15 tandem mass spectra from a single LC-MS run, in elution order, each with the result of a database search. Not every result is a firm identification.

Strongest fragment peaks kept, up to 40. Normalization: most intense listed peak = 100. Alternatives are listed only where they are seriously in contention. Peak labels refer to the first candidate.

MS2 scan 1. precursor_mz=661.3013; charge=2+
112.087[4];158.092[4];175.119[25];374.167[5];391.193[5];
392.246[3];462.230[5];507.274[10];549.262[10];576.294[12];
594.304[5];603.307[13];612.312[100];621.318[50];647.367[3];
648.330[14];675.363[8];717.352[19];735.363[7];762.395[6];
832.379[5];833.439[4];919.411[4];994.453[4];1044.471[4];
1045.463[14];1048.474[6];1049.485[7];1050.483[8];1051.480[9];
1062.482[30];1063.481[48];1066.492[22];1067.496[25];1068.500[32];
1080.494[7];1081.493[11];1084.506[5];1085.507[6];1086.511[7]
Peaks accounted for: 175.119 [y1 +R] | 391.193 [y3 +SE] | 462.230 [y4 +A] | 549.262 [y5 +S] | 648.330 [y6 +V] | 392.246 [b1 +(tmtpro)-S] | 507.274 [b2 +D] | 158.092 [y1-NH3] | 374.167 [y3-NH3] | 717.352 [y7-H3PO4] | 832.379 [y8-H3PO4] | 576.294 [b3-H3PO4] | 675.363 [b4-H3PO4] | 762.395 [b5-H3PO4] | 833.439 [b6-H3PO4] | 612.312 [prec-H3PO4²⁺] | 112.087 [imm(R-NH3)]
First choice: (tmtpro)-SDS(ph)VSASER, secure, 98%
PTMs: a TMTpro tag on the N-terminus and phosphorylation on S3
Formula: C43[13C]7H86N13[15N]2O24P
From protein: 17S U2 SnRNP complex component HTATSF1 (HTATSF1, O43719)
Precursor neutral mass: 1320.588 Da

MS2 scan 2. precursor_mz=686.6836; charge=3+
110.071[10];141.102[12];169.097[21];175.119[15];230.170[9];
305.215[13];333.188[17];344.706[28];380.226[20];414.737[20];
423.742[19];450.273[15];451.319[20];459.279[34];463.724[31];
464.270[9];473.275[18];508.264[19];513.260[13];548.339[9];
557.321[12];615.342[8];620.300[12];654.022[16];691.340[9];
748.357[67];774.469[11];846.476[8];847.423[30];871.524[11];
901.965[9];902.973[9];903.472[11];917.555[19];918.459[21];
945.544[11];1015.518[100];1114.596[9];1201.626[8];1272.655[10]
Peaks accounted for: 175.119 [y1 +R] | 333.188 [y3 +GT] | 620.300 [y6 +SAE] | 691.340 [y7 +A] | 748.357 [y8 +G] | 847.423 [y9 +V] | 918.459 [y10 +A] | 1015.518 [y11 +P] | 508.264 [y11²⁺] | 1114.596 [y12 +V] | 1201.626 [y13 +S] | 1272.655 [y14 +A] | 344.706 [b4-H3PO4²⁺] | 380.226 [b5-H3PO4²⁺] | 846.476 [b6-H3PO4] | 423.742 [b6-H3PO4²⁺] | 463.724 [b6-H2O²⁺] | 945.544 [b7-H3PO4] | 473.275 [b7-H3PO4²⁺] | 513.260 [b7-H2O²⁺] | 557.321 [b9-H3PO4²⁺] | 654.022 [prec-H3PO4³⁺] | 141.102 [PA-CO internal] | 169.097 [PA internal] | 305.215 [tag ion]
First choice: (tmtpro)-RASS(ph)ASVPAVGASAEGTR, favoured, 80%; (tmtpro)-RAS(ph)SASVPAVGASAEGTR, outside chance, 20%
From protein: Pantothenate kinase 2, mitochondrial (PANK2, Q9BZ23)
Precursor neutral mass: 2057.029 Da

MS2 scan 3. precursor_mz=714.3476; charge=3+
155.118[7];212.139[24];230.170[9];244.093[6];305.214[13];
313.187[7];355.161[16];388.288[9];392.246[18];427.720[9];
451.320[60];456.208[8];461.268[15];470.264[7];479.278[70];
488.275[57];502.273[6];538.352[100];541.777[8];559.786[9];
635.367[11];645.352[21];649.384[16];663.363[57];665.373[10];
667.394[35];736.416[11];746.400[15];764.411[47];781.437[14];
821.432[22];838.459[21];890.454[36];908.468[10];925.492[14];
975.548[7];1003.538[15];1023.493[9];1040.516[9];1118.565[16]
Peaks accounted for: 451.320 [y1 +K(tmtpro)] | 538.352 [y2 +S] | 667.394 [y3 +E] | 781.437 [y4 +N] | 838.459 [y5 +G] | 925.492 [y6 +S] | 1040.516 [y7 +D] | 392.246 [b1 +(tmtpro)-S] | 479.278 [b2 +S] | 663.363 [b4 +PS] | 764.411 [b5 +T] | 821.432 [b6 +G] | 649.384 [y3-H2O] | 908.468 [y6-NH3] | 1023.493 [y7-NH3] | 461.268 [b2-H2O] | 645.352 [b4-H2O] | 746.400 [b5-H2O] | 890.454 [b7-H3PO4] | 1003.538 [b8-H3PO4] | 1118.565 [b9-H3PO4] | 635.367 [a4] | 736.416 [a5] | 244.093 [NE internal] | 305.214 [tag ion]
First choice: (tmtpro)-SSPSTGS(ph)LDSGNESK(tmtpro), secure, 99%
PTMs: a TMTpro tag on the N-terminus, phosphorylation on S7 and a TMTpro tag on K15
Formula: C72[13C]14H144N19[15N]4O37P
From protein: Arf-GAP with coiled-coil, ANK repeat and PH domain-containing protein 2 (ACAP2, Q15057)
Precursor neutral mass: 2140.021 Da

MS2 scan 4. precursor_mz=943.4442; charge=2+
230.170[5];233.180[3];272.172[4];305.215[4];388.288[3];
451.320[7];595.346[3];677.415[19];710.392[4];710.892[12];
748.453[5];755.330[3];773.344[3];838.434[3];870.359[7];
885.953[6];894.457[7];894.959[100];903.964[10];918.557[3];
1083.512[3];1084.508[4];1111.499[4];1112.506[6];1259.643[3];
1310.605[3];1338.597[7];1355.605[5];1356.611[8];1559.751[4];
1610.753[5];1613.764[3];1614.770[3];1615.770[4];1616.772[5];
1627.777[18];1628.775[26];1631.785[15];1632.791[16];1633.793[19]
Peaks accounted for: 451.320 [y1 +K(tmtpro)] | 677.415 [y3 +PE] | 748.453 [y4 +A] | 918.557 [y6 +GL] | 595.346 [y8²⁺ +RD] | 710.392 [y10²⁺ +TE] | 755.330 [b7-H3PO4] | 870.359 [b8-H3PO4] | 1111.499 [b11-H3PO4] | 894.457 [prec-H3PO4²⁺] | 305.215 [tag ion]
First choice: (ac)-AAS(ph)DTERDGLAPEK(tmtpro), favoured, 80%; (ac)-AASDT(ph)ERDGLAPEK(tmtpro), outside chance, 15%
From protein: Arginine/serine-rich coiled-coil protein 2 (RSRC2, Q7L4I2)
Precursor neutral mass: 1884.874 Da

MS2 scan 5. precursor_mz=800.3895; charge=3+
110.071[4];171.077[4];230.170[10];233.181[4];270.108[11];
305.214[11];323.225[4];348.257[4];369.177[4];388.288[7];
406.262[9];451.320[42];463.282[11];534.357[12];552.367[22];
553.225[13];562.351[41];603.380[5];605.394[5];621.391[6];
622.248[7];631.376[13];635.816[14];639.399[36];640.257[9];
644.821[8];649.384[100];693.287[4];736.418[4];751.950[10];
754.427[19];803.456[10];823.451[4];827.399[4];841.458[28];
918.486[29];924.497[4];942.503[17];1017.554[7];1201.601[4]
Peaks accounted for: 451.320 [y1 +K(tmtpro)] | 552.367 [y2 +T] | 639.399 [y3 +S] | 754.427 [y4 +D] | 841.458 [y5 +S] | 942.503 [y6 +T] | 406.262 [b1 +(tmtpro)-T] | 463.282 [b2 +G] | 562.351 [b3 +V] | 649.384 [b4 +S] | 803.456 [b6 +PG] | 918.486 [b7 +D] | 1017.554 [b8 +V] | 621.391 [y3-H2O] | 736.418 [y4-H2O] | 823.451 [y5-H2O] | 924.497 [y6-H2O] | 631.376 [b4-H2O] | 1201.601 [b10-H3PO4] | 534.357 [a3] | 270.108 [PGD internal] | 369.177 [PGDV internal] | 305.214 [tag ion]
First choice: (tmtpro)-TGVSPGDVS(ph)DSATSDSTK(tmtpro), favoured, 80%; (tmtpro)-TGVSPGDVSDS(ph)ATSDSTK(tmtpro), outside chance, 15%
From protein: Rho GTPase-activating protein 21 (ARHGAP21, Q5T5U3)
Precursor neutral mass: 2398.147 Da

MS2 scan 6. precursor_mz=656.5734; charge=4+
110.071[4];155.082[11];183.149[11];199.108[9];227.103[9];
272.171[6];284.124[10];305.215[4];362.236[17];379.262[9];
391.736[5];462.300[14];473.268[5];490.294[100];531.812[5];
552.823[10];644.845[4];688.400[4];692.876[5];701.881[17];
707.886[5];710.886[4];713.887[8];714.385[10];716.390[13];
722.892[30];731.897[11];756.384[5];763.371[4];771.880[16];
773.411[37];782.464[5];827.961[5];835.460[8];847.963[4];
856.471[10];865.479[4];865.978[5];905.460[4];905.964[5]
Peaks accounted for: 272.171 [y2 +PR] | 782.464 [y7] | 391.736 [y7²⁺] | 362.236 [b1 +(tmtpro)-G] | 490.294 [b2 +Q] | 716.390 [b4 +PE] | 773.411 [b5 +G] | 552.823 [y10-H3PO4²⁺] | 771.880 [y14-H3PO4²⁺] | 905.460 [y17-H3PO4²⁺] | 473.268 [b2-NH3] | 756.384 [b5-NH3] | 462.300 [a2] | 688.400 [a4] | 155.082 [GP internal] | 199.108 [PE-CO internal] | 227.103 [PE internal] | 284.124 [PEG internal] | 305.215 [tag ion] | 905.964 [y17-H3PO4²⁺ 13C]
First choice: (tmtpro)-GQPEGPLPSSS(ph)PRS(ph)PSGLRPR, favoured, 65%; (tmtpro)-GQPEGPLPS(ph)SSPRS(ph)PSGLRPR, outside chance, 10%; (tmtpro)-GQPEGPLPSS(ph)SPRS(ph)PSGLRPR, outside chance, 10%
From protein: Tuberin (TSC2, P49815)
Precursor neutral mass: 2622.264 Da

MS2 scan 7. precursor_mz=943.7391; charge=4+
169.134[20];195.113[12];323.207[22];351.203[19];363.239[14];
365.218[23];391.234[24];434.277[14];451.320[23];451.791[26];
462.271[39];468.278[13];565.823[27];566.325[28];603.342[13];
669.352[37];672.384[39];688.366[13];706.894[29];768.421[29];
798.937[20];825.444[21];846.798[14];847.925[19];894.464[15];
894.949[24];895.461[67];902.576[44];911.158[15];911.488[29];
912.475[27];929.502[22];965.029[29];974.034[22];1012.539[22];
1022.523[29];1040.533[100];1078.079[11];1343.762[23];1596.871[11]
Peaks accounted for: 902.576 [y5] | 451.791 [y5²⁺] | 1343.762 [y9] | 672.384 [y9²⁺] | 847.925 [y12²⁺ +PSS(ph)] | 468.278 [b1 +(tmtpro)-Y] | 669.352 [b4 +GGS] | 768.421 [b5 +V] | 825.444 [b6 +G] | 912.475 [b7 +S] | 1040.533 [b8 +Q] | 706.894 [y10-H3PO4²⁺] | 1596.871 [y12-H3PO4] | 798.937 [y12-H3PO4²⁺] | 974.034 [y16-H3PO4²⁺] | 894.464 [b7-H2O] | 1022.523 [b8-H2O] | 1012.539 [a8] | 195.113 [PP internal] | 351.203 [PGPV internal] | 365.218 [PPVA internal] | 391.234 [PPPV internal] | 462.271 [PPPVA internal]
First choice: (tmtpro)-YGGSVGSQPPPVAPEPGPVPSS(ph)PSQEPPTK(tmtpro)R, probable, 90%
PTMs: a TMTpro tag on the N-terminus, phosphorylation on S22 and a TMTpro tag on K30
Formula: C152[13C]14H262N39[15N]4O54P
From protein: UBX domain-containing protein 1 (UBXN1, Q04323)
Precursor neutral mass: 3770.927 Da

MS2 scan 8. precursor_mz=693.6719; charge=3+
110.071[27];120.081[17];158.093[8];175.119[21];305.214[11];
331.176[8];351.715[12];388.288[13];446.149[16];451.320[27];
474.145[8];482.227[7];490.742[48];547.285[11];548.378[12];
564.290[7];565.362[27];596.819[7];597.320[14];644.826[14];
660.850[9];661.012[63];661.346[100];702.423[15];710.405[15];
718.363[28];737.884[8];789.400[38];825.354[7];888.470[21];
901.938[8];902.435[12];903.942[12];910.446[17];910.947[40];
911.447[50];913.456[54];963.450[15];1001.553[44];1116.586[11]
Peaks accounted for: 175.119 [y1 +R] | 564.290 [y6] | 661.346 [y7 +P] | 331.176 [y7²⁺] | 718.363 [y8 +G] | 789.400 [y9 +A] | 888.470 [y10 +V] | 1001.553 [y11 +L] | 1116.586 [y12 +D] | 158.093 [y1-NH3] | 490.742 [b6-H3PO4²⁺] | 547.285 [b7-H3PO4²⁺] | 596.819 [b8-H3PO4²⁺] | 660.850 [b10-H3PO4²⁺] | 737.884 [b12-H3PO4²⁺] | 661.012 [prec-H3PO4³⁺] | 120.081 [imm(F)] | 305.214 [tag ion]
First choice: (tmtpro)-YGS(ph)RDDLVAGPGFGGAR, secure, 99%
PTMs: a TMTpro tag on the N-terminus and phosphorylation on S3
Formula: C81[13C]7H137N24[15N]2O30P
From protein: Palmitoyltransferase ZDHHC8 (ZDHHC8, Q9ULC8)
Precursor neutral mass: 2077.994 Da

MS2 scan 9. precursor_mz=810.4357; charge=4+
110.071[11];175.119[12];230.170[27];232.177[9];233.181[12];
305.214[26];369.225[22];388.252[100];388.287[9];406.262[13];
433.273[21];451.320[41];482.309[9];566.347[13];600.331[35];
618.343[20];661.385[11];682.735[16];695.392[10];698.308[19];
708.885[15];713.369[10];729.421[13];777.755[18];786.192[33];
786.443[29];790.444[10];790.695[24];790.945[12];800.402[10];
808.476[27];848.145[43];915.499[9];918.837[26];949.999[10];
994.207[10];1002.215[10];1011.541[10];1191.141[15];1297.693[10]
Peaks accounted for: 451.320 [y1 +K(tmtpro)] | 566.347 [y2 +D] | 695.392 [y3 +E] | 808.476 [y4 +L] | 682.735 [y9³⁺] | 848.145 [y14³⁺] | 305.214 [tag ion]
First choice: (tmtpro)-T(ph)PNGPNIDK(tmtpro)K(tmtpro)EEDLEDK(tmtpro), probable, 90%
PTMs: a TMTpro tag on the N-terminus, phosphorylation on T1, a TMTpro tag on K9, a TMTpro tag on K10 and a TMTpro tag on K17
Formula: C113[13C]28H233N26[15N]8O48P
From protein: Heat shock protein 105 kDa (HSPH1, Q92598)
Precursor neutral mass: 3237.714 Da

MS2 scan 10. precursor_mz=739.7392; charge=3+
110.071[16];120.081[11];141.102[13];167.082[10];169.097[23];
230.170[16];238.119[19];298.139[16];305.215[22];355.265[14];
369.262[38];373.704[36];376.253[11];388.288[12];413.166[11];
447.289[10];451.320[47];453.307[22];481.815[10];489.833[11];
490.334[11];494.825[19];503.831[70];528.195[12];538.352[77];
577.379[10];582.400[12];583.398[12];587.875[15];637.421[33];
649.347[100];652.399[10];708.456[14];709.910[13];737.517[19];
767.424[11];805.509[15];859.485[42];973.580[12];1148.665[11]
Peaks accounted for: 451.320 [y1 +K(tmtpro)] | 538.352 [y2 +S] | 637.421 [y3 +V] | 708.456 [y4 +A] | 805.509 [y5 +P] | 376.253 [b1 +(tmtpro)-A] | 447.289 [b2 +A] | 649.347 [b4 +SD] | 859.485 [b6 +PL] | 305.215 [tag ion]
First choice: (tmtpro)-AASDPLLSSVS(ph)PAVSK(tmtpro), favoured, 65%; (tmtpro)-AASDPLLS(ph)SVSPAVSK(tmtpro), outside chance, 15%; (tmtpro)-AASDPLLSS(ph)VSPAVSK(tmtpro), outside chance, 15%
From protein: Transcription factor E3 (TFE3, P19532)
Precursor neutral mass: 2216.196 Da

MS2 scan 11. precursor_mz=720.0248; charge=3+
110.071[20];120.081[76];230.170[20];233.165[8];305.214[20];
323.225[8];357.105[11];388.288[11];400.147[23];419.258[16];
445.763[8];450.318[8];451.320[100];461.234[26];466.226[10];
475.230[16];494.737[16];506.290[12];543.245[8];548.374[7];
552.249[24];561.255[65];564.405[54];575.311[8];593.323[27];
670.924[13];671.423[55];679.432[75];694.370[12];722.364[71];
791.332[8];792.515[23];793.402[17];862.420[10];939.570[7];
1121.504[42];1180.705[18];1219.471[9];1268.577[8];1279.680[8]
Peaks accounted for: 451.320 [y1 +K(tmtpro)] | 564.405 [y2 +L] | 679.432 [y3 +D] | 792.515 [y4 +L] | 419.258 [b1 +(tmtpro)-N] | 506.290 [b2 +S] | 593.323 [b3 +S] | 722.364 [b4 +E] | 793.402 [b5 +A] | 1219.471 [b9] | 575.311 [b3-H2O] | 862.420 [b6-H3PO4] | 1121.504 [b9-H3PO4] | 1268.577 [b10-H3PO4] | 694.370 [a4] | 120.081 [imm(F)] | 305.214 [tag ion]
First choice: (tmtpro)-NSSEAS(ph)SGDFLDLK(tmtpro), favoured, 65%; (tmtpro)-NSSEASS(ph)GDFLDLK(tmtpro), outside chance, 35%
From protein: Jupiter microtubule associated homolog 1 (JPT1, Q9UK76)
Precursor neutral mass: 2157.053 Da

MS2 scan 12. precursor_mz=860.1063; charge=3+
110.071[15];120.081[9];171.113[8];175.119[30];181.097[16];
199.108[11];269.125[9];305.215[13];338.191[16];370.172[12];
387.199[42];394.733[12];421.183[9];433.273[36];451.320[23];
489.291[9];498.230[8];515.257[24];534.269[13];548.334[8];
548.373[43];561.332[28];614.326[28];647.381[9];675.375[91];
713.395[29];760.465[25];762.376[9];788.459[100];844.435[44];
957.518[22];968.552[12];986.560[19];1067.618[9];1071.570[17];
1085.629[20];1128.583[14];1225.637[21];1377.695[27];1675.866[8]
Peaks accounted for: 175.119 [y1 +R] | 387.199 [y3 +PD] | 515.257 [y4 +Q] | 614.326 [y5 +V] | 713.395 [y6 +V] | 844.435 [y7 +M] | 957.518 [y8 +L] | 1071.570 [y9 +N] | 1128.583 [y10 +G] | 1225.637 [y11 +P] | 433.273 [b1 +(tmtpro)-Q] | 561.332 [b2 +Q] | 675.375 [b3 +N] | 788.459 [b4 +L] | 986.560 [b6 +PT] | 1085.629 [b7 +V] | 370.172 [y3-NH3] | 498.230 [y4-NH3] | 968.552 [b6-H2O] | 1067.618 [b7-H2O] | 647.381 [a3] | 760.465 [a4] | 171.113 [PT-CO internal] | 181.097 [PT-H2O internal] | 199.108 [PT internal] | 269.125 [PGN internal] | 305.215 [tag ion]
First choice: (tmtpro)-QQNLPTVTS(ph)PGNLMVVQPDR, probable, 90%; (tmtpro)-QQNLPTVT(ph)SPGNLMVVQPDR, outside chance, 5%
PTMs: a TMTpro tag on the N-terminus and phosphorylation on S9
Formula: C101[13C]7H182N29[15N]2O37PS
From protein: Phosphoinositide 3-kinase adapter protein 1 (PIK3AP1, Q6ZUJ8)
Precursor neutral mass: 2577.297 Da

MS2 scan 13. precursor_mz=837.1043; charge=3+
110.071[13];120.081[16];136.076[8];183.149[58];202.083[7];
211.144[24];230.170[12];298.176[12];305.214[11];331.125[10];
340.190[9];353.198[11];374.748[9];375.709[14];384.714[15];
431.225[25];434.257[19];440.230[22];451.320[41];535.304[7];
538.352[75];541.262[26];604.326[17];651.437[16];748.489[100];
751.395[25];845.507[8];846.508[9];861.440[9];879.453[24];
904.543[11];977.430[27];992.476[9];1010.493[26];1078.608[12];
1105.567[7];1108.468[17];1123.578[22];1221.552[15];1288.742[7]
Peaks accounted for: 451.320 [y1 +K(tmtpro)] | 538.352 [y2 +S] | 651.437 [y3 +I] | 748.489 [y4 +P] | 374.748 [y4²⁺] | 1078.608 [y7 +SNE] | 1288.742 [y9 +PI] | 434.257 [b1 +(tmtpro)-E] | 535.304 [b2 +T] | 977.430 [b5 +S(ph)FQ] | 1108.468 [b6 +M] | 1221.552 [b7 +L] | 604.326 [b3-H3PO4] | 751.395 [b4-H3PO4] | 879.453 [b5-H3PO4] | 1010.493 [b6-H3PO4] | 1123.578 [b7-H3PO4] | 183.149 [LP-CO internal] | 202.083 [SN internal] | 211.144 [LP internal] | 298.176 [PIS internal] | 331.125 [SNE internal] | 340.190 [EPI internal] | 541.262 [PISNE internal] | 120.081 [imm(F)] | 305.214 [tag ion]
First choice: (tmtpro)-ETS(ph)FQMLPISNEPISK(tmtpro), secure, 98%
PTMs: a TMTpro tag on the N-terminus, phosphorylation on S3 and a TMTpro tag on K16
Formula: C96[13C]14H180N21[15N]4O36PS
From protein: Leucine-rich repeat transmembrane protein FLRT3 (FLRT3, Q9NZU0)
Precursor neutral mass: 2508.291 Da

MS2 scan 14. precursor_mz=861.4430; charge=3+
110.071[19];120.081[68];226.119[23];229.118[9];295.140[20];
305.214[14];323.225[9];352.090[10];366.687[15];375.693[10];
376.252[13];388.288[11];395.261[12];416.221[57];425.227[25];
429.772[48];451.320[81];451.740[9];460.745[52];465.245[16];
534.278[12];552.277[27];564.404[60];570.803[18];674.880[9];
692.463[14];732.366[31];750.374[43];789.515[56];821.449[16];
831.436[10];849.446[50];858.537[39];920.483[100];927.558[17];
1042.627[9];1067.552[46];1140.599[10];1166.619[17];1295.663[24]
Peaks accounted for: 451.320 [y1 +K(tmtpro)] | 564.404 [y2 +L] | 692.463 [y3 +Q] | 789.515 [y4 +P] | 395.261 [y4²⁺] | 1140.599 [y7 +PSS(ph)] | 570.803 [y7²⁺] | 465.245 [b1 +(tmtpro)-C(cam)] | 552.277 [b2 +S] | 750.374 [b4 +PT] | 849.446 [b5 +V] | 920.483 [b6 +A] | 1067.552 [b7 +F] | 1166.619 [b8 +V] | 1295.663 [b9 +E] | 858.537 [y5-H3PO4] | 429.772 [y5-H3PO4²⁺] | 1042.627 [y7-H3PO4] | 732.366 [b4-H2O] | 831.436 [b5-H2O] | 821.449 [a5] | 226.119 [PQ internal] | 229.118 [VE internal] | 352.090 [PSS(ph) internal] | 120.081 [imm(F)] | 305.214 [tag ion]
First choice: (tmtpro)-C(cam)SPTVAFVEFPSS(ph)PQLK(tmtpro), probable, 95%
PTMs: a TMTpro tag on the N-terminus, carbamidomethylation on C1, phosphorylation on S13 and a TMTpro tag on K17
Formula: C102[13C]14H183N22[15N]4O35PS
From protein: LIM and calponin homology domains-containing protein 1 (LIMCH1, Q9UPQ0)
Precursor neutral mass: 2581.307 Da

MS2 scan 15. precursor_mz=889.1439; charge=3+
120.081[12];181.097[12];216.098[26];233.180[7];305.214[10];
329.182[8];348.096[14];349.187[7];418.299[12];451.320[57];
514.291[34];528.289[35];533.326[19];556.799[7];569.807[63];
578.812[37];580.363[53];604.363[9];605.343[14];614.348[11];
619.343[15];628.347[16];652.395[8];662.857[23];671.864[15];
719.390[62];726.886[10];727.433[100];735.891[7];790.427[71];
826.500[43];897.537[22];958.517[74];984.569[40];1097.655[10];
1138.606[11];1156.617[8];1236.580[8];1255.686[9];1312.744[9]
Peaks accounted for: 451.320 [y1 +K(tmtpro)] | 580.363 [y2 +E] | 727.433 [y3 +F] | 826.500 [y4 +V] | 897.537 [y5 +A] | 984.569 [y6 +S] | 1097.655 [y7 +L] | 1312.744 [y9 +SQ] | 418.299 [b1 +(tmtpro)-L] | 533.326 [b2 +D] | 604.363 [b3 +A] | 719.390 [b4 +D] | 790.427 [b5 +A] | 958.517 [b7-H3PO4] | 1156.617 [b9-H3PO4] | 1236.580 [b9-H2O] | 1255.686 [b10-H3PO4] | 216.098 [SQ internal] | 329.182 [SQL internal] | 120.081 [imm(F)] | 305.214 [tag ion]
First choice: (tmtpro)-LDADAVS(ph)PTVSQLSAVFEK(tmtpro), probable, 90%
PTMs: a TMTpro tag on the N-terminus, phosphorylation on S7 and a TMTpro tag on K19
Formula: C103[13C]14H192N23[15N]4O40P
From protein: Neurabin-2 (PPP1R9B, Q96SB3)
Precursor neutral mass: 2664.410 Da

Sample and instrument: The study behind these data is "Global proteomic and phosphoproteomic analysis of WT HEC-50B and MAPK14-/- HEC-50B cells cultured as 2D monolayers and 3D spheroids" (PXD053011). Species: Homo sapiens. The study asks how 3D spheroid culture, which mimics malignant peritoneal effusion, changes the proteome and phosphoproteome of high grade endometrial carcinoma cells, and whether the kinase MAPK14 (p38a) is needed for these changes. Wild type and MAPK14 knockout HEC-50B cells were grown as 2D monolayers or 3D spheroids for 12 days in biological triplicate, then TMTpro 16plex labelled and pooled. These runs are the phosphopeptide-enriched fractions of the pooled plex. The peptides come from proteins digested with trypsin. Run on Orbitrap Exploris 480, fragmented with HCD.